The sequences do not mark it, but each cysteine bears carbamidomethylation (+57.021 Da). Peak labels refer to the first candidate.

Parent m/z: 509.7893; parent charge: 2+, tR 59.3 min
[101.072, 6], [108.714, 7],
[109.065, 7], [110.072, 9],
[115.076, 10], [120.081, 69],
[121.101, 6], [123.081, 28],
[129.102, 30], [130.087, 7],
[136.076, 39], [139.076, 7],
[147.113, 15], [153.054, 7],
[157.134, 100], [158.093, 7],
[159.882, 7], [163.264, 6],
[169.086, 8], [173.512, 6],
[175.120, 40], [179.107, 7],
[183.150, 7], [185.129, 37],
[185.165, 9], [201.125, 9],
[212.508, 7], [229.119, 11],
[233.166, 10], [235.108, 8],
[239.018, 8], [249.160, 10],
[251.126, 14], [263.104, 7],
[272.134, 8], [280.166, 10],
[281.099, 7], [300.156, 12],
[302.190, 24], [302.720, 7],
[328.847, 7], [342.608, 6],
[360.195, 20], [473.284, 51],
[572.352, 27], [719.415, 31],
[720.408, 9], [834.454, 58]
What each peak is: y1 +R = 175.120; y3 +AN = 360.195; y4 +L = 473.284; y5 +V = 572.352; y6 +F = 719.415; y7 +D = 834.454; b2 +AI = 185.129; b3 +D = 300.156; y1-NH3 = 158.093; y2-NH3 = 272.134; a2 = 157.134; internal ID-CO = 201.125; internal ID = 229.119; internal DF-CO = 235.108; internal DF = 263.104; F immonium = 120.081
Match: AIDFVLANR (0.99)
Modifications: none
Molecular formula: C46H75N13O13
From protein: Uncharacterized protein (PTTT1_LOCUS4324, A0A8J9WZW6)
Location: 217-225
Neutral mass: 1017.564 Da
Residues the ladder does not order: A1-I2, A7-N8

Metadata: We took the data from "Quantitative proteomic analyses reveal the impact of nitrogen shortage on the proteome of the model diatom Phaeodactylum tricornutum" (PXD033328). Taxon: Phaeodactylum tricornutum. Digestion: trypsin. The instrument was Q Exactive HF, and the fragmentation method was HCD.